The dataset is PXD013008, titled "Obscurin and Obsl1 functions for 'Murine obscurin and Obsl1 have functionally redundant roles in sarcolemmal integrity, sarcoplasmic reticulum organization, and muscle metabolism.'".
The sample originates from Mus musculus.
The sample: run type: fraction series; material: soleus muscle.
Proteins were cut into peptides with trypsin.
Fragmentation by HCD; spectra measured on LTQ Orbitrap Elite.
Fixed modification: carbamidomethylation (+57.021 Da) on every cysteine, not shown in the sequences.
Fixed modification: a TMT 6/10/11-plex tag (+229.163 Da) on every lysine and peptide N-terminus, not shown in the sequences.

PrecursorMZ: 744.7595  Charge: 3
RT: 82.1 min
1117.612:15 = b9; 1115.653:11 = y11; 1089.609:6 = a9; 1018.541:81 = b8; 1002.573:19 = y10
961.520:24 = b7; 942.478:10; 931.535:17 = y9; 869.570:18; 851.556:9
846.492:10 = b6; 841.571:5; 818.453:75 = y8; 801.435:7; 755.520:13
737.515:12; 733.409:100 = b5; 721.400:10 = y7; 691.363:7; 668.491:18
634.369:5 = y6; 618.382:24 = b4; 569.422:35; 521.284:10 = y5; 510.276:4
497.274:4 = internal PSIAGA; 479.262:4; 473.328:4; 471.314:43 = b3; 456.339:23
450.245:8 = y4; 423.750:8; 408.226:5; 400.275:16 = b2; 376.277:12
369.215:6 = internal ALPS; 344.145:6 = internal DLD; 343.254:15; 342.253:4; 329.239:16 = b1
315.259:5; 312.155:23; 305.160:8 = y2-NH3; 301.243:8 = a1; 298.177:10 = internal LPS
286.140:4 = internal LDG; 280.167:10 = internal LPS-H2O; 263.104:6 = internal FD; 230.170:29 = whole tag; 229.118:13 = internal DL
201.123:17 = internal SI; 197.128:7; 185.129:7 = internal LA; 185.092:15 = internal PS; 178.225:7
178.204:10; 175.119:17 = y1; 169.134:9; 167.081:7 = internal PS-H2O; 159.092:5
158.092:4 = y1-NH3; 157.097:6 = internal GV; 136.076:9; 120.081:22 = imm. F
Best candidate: VAAFDLDGVLALPSIAGAFR
Match confidence: very high
Mods: only the fixed ones; Error: +2.2 ppm; Intensity explained: 71%; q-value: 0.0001; Source protein: Bifunctional epoxide hydrolase 2 (Ephx2, P34914); Taxon: Mus musculus; Residues whose order the peaks leave open: G17-F19